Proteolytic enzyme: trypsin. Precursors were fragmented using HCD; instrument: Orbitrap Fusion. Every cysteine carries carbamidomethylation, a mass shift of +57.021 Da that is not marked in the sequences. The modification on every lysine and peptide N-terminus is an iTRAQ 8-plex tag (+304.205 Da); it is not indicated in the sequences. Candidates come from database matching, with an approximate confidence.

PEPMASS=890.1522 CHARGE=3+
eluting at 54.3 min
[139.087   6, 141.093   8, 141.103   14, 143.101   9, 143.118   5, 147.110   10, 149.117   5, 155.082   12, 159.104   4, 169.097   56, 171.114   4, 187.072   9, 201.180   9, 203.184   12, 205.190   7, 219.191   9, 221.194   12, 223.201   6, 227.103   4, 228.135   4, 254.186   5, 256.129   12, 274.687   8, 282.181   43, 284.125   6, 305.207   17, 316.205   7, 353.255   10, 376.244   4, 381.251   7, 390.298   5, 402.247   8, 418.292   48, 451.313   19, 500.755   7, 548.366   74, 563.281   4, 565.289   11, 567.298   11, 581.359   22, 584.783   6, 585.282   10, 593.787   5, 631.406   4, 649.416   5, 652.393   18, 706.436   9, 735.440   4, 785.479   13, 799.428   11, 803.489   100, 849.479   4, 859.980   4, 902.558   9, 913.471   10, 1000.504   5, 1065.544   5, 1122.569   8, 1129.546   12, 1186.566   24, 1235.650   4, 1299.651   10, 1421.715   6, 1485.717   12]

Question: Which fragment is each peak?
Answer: 803.49: y5, 548.37: y2, 169.10: int PA, 418.29: b1, 282.18: int PAL, 1186.57: b8, 581.36: b2, 451.31: y1, 652.39: b3, 141.10: int PA-CO, 785.48: y5-H2O, 155.08: int PG, 256.13: int PGT, 1485.72: b11, 1129.55: b7, 799.43: b4, 913.47: b5, 1299.65: b9, 902.56: y6, 187.07: int EG, 706.44: y4, 1122.57: b8-CH4SO, 274.69: y2 2+, 402.25: y5 2+, 316.21: y3-H2O 2+, 381.25: int PALV, 1421.72: b11-CH4SO, 284.13: int GEP, 390.30: a1, 649.42: y3, 1000.50: b6, 143.12: int GI-CO, 1065.54: b7-CH4SO, 171.11: int GI, 227.10: int EP, 228.14: int GIG, 849.48: b5-CH4SO, 631.41: y3-H2O, 1235.65: b9-CH4SO

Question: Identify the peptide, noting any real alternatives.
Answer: IYAM[Oxidation]NSEGIGEPALVPGTPK, 0.99

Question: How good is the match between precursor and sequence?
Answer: theoretical_mz=890.1540; error=-2.1 ppm.

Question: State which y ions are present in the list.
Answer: y1, y2, y3, y4, y5 and y6.

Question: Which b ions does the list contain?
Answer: b1, b2, b3, b4, b5, b6, b7, b8, b9 and b11.